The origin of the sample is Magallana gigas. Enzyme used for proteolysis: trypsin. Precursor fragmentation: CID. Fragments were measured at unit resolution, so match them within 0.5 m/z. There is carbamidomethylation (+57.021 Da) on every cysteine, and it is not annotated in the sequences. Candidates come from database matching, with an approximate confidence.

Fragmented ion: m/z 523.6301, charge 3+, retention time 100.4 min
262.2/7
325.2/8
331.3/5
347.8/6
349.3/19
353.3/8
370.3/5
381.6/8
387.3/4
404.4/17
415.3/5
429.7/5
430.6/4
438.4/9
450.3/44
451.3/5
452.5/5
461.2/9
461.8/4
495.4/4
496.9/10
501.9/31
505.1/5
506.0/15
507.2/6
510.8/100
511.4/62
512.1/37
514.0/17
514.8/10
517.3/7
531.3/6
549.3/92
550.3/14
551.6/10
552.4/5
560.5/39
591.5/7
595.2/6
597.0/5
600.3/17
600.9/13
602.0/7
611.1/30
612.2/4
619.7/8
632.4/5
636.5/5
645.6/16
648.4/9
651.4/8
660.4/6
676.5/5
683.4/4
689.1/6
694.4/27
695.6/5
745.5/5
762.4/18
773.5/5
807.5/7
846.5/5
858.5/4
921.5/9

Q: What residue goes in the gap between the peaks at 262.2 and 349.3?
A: The match is serine (S): gap 87.1, residue mass 87.0.

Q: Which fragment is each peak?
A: y2 262.2, y3 349.3, y4 450.3, y5 549.3, y6 648.4, y7 762.4, y8²⁺ 438.4, y12²⁺ 600.3, b4 370.3, b8 694.4, b8²⁺ 347.8, b9 807.5, b9²⁺ 404.4, b10 921.5, b10²⁺ 461.2, b11²⁺ 510.8, b12²⁺ 560.5, b13²⁺ 611.1, y5-H2O 531.3, y8-NH3 858.5, b4-NH3 353.3, b11-H2O²⁺ 501.9, b14-H2O²⁺ 645.6, b12-H2O²⁺ or y11²⁺ 551.6, y4 iso1 451.3, y5 iso1 550.3, b8 iso1 695.6

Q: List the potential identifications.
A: QAGIPAGVLNVVTSSR
Match probability: 99%

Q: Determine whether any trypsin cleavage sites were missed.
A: It has none.

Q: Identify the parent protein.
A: Succinate-semialdehyde dehydrogenase, mitochondrial (CGI_10008392, K1PV02), residues 232 to 247 (not unique: other genes encoding it, 3).

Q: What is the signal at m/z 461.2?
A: The peak at m/z 461.2 is assigned to b10²⁺, which represents the first 10 residues (QAGIPAGVLN), charge 2+.